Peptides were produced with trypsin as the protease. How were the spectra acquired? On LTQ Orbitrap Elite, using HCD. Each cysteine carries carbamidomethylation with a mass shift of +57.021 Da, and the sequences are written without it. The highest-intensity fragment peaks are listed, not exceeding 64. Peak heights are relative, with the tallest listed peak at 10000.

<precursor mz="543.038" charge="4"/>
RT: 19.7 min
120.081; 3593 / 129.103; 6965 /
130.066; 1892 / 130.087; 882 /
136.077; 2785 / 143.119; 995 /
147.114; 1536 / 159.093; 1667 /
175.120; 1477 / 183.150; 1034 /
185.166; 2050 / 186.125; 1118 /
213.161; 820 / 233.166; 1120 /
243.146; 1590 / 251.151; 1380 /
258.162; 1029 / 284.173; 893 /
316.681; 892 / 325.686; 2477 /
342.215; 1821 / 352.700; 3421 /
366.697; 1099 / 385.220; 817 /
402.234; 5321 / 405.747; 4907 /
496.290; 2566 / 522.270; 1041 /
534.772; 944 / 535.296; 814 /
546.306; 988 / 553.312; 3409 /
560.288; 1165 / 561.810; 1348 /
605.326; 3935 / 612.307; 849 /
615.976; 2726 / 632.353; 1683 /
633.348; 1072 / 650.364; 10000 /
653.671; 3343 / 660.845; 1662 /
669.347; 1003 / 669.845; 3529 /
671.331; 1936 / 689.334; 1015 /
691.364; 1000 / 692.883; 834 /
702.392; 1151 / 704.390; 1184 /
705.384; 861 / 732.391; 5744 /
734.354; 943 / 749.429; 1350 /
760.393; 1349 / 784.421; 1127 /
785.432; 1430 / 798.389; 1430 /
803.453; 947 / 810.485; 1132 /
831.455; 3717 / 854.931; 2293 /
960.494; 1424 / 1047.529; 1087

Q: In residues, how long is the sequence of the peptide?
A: Its length is 19 residues.

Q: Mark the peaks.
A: immonium F = 120.081 | y1-H2O = 129.103 | y1-NH3 = 130.087 | y1 = 147.114 | immonium W = 159.093 | internal GK = 186.125 | a2 = 233.166 | internal GGK = 243.146 | y2 = 284.173 | y6-H2O(2+) = 316.681 | y6(2+) = 325.686 | internal GGKV = 342.215 | b5(2+) = 366.697 | y3 = 385.220 | y10(2+) = 496.290 | y5-H2O = 535.296 | b4 = 546.306 | y5 = 553.312 | y11(2+) = 561.810 | y12(2+) = 605.326 | y6-H2O = 632.353 | y6 = 650.364 | y13-H2O(2+) = 660.845 | y13(2+) = 669.845 | a5 = 704.390 | b5 = 732.391 | y7 = 749.429 | b13(2+) = 760.393 | b6 = 831.455 | b7 = 960.494 | b8 = 1047.529

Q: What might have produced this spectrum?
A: FLREWVESMGGKVPPATHK
Probability correct: 0.99

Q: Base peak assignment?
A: Ion: y6. m/z: 650.364. Corresponds to the last 6 residues (PPATHK), charge 1+.

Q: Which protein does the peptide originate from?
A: Hsc70-interacting protein (St13, Q99L47), residues 30 to 48.

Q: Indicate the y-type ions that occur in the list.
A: y1, y2, y3, y5, y6, y7, y10, y11, y12 and y13.